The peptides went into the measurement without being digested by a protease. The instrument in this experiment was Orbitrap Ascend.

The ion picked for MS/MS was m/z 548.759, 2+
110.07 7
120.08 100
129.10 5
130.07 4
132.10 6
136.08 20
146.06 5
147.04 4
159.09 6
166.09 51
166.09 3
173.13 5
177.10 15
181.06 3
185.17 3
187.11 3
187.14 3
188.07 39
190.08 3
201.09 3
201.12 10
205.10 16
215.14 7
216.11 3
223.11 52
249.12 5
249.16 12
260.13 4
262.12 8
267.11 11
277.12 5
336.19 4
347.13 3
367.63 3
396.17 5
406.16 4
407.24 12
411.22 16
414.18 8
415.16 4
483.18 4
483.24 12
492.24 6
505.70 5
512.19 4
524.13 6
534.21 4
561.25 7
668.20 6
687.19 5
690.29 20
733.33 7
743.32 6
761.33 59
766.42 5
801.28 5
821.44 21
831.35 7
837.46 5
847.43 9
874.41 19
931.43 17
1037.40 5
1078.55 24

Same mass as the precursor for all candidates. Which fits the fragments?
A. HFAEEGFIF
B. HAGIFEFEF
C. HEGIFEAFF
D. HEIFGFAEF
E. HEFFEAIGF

Answer: E
Count the b and y ions that match: 2 for A, 2 for B, 3 for C, 3 for D and 10 for E.

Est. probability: 99%
Interpreted peaks:
120.08	F immonium
761.33	b6
223.11	y2
166.09	y1
690.29	b5
874.41	b7
931.43	b8
205.10	y2-H2O
267.11	b2
414.18	b3
110.07	H immonium
561.25	b4
733.33	a6
743.32	b6-H2O
249.12	int. EF-CO
277.12	int. EF
396.17	b3-H2O
336.19	y3
201.09	int. EA